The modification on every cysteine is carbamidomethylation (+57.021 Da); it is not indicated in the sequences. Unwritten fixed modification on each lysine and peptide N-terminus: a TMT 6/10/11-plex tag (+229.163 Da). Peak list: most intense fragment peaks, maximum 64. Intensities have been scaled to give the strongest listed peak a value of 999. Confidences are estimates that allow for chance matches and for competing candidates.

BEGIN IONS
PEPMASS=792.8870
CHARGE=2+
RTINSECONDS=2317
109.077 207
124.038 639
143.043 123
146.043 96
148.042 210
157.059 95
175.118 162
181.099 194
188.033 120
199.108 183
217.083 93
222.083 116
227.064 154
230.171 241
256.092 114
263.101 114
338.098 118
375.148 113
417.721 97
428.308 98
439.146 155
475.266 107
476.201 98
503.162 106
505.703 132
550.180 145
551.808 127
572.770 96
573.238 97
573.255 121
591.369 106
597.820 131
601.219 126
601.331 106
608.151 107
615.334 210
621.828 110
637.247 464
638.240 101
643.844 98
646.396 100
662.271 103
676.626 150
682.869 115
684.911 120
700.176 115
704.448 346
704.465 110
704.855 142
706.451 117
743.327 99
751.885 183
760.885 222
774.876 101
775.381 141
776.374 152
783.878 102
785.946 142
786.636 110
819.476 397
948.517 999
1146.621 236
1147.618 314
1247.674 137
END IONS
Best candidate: VVYLDEPTTGM[+15.9949]D 99%
Mods: oxidation on M11 | Molecular formula: C66[13C]4H110N13[15N]O25S | Theoretical neutral mass: 1583.7592 Da | Mass error: +0.2 ppm | Termini: one end was not made by the enzyme
Peak labels:
intact tag: 230.17
y3: 338.10
y4-CH4SO: 375.15
b2: 428.31
y4: 439.15
b3: 591.37
y6: 637.25
b4: 704.45
precursor-CH4SO++: 760.89
precursor-H2O++: 783.88
b5: 819.48
b6: 948.52
b8: 1146.62
b8 M+1: 1147.62
b9: 1247.67

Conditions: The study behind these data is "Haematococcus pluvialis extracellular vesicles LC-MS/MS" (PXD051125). Conditions of this sample: organism: Haematococcus pluvialis; material: extracellular vesicles from culture medium; treatment: high light (350 µmol/m2/s) and sodium acetate (45 mM) stress; extract: exosome protein extraction kit, tryptic peptides; method: TMT labelling, HPLC fractionation, LC-MS/MS. Digestion enzyme: trypsin.